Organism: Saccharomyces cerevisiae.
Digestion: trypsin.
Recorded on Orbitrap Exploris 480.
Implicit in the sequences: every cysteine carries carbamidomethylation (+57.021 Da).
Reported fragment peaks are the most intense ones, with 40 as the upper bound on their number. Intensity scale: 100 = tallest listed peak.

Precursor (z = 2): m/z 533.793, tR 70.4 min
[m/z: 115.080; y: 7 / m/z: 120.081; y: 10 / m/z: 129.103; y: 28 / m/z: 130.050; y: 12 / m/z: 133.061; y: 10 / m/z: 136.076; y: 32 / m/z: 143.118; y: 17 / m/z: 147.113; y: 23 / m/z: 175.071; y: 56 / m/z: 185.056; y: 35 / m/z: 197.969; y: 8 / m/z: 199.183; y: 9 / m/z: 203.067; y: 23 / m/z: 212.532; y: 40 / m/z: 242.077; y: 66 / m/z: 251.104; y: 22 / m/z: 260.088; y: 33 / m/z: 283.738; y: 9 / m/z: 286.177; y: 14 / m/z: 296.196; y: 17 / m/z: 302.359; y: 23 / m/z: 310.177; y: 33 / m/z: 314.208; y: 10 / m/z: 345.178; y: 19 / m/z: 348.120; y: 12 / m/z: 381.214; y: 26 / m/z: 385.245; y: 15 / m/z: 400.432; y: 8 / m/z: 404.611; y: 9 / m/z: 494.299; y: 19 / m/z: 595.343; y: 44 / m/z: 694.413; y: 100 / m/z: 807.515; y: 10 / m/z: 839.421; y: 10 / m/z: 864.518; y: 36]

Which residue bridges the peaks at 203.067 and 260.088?
Subtraction gives 57.021, which matches the residue mass of glycine (G) (57.021).

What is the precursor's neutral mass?
First m/z − 1.00728, then × 2: 1065.571 Da.

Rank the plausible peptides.
  DSGIVTLAYK, near certain, 99%

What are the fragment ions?
y1 147.113
y2 310.177
y3 381.214
y4 494.299
y5 595.343
y6 694.413
y8 864.518
b2 203.067
b3 260.088
y1-H2O 129.103
b2-H2O 185.056
b3-H2O 242.077
a2 175.071
internal TLA 286.177
internal IVT-H2O 296.196
internal IVT 314.208
internal VTLA 385.245
Y immonium 136.076

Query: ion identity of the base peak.
The identity of the m/z 694.413 peak is y6: the last 6 residues (VTLAYK), charge 1+.

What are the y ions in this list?
y1, y2, y3, y4, y5, y6 and y8.